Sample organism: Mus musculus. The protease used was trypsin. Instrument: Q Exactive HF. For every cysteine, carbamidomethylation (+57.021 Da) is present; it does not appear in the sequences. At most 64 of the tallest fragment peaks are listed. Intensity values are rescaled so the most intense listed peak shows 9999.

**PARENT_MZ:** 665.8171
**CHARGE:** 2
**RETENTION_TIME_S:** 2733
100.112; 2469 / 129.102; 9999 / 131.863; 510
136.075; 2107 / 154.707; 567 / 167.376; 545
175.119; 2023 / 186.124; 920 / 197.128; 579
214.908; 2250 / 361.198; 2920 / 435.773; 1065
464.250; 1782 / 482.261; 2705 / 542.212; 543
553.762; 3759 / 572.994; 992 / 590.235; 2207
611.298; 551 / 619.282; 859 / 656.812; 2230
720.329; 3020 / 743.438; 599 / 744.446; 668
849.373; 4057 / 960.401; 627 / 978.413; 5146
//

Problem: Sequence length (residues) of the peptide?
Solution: Residues: 10.

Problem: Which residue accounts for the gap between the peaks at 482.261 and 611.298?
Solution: gap=129.037; residue=glutamate (E); residue mass=129.043

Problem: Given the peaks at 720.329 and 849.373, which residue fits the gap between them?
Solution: Between the peaks lies a gap of 129.044, matching glutamate (E), for which the residue mass is 129.043.

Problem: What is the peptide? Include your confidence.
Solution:
* (pyro)-QIKEETEEWR [99%]

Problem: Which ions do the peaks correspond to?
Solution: y1 175.119; y2 361.198; y4 619.282; y5 720.329; y6 849.373; y7 978.413; y8^2+ 553.762; b4 482.261; b5 611.298; y7-H2O 960.401; b4-H2O 464.250; a2 197.128; p-H2O^2+ 656.812

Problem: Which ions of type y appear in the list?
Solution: y1, y2, y4, y5, y6, y7 and y8.

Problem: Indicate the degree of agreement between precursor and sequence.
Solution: Error -0.3 ppm vs. calculated m/z 665.8173.

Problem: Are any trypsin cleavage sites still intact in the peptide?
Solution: 1 found, after K3.

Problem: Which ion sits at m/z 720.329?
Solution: The m/z 720.329 peak is y5, meaning the last 5 residues (TEEWR), charge 1+.